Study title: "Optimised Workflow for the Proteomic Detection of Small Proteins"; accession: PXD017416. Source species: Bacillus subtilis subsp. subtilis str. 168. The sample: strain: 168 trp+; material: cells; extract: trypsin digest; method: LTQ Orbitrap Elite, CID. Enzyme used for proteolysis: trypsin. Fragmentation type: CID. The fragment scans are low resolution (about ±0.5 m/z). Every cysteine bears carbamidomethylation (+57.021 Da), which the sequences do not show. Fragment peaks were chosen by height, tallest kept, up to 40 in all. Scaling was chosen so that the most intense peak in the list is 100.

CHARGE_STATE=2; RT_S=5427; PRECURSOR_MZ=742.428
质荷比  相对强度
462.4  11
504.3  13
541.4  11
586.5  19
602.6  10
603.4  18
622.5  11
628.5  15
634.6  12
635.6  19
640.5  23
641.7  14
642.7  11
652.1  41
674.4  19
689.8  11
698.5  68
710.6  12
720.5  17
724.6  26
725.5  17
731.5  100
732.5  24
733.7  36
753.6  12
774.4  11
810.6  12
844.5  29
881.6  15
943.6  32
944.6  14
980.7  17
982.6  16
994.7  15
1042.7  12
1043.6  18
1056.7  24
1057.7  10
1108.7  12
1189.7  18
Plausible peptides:
* LGSAVIVLGAVQNDK 99%
Elemental formula: C65H114N18O21
Calculated monoisotopic mass: 1482.8406 Da
Explained intensity: 53%
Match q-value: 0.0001
Observed mass: 1482.841 Da
Fragment ions: 504.3 = y4 | 541.4 = b6 | 603.4 = y5 | 622.5 = b7-18 | 640.5 = b7 | 674.4 = y6 | 731.5 = y7 | 732.5 = y7 iso1 | 733.7 = p-18^2 | 753.6 = b8 | 810.6 = b9 | 844.5 = y8 | 881.6 = b10 | 943.6 = y9 | 944.6 = y9 iso1 | 980.7 = b11 | 1056.7 = y10 | 1057.7 = y10 iso1 | 1108.7 = b12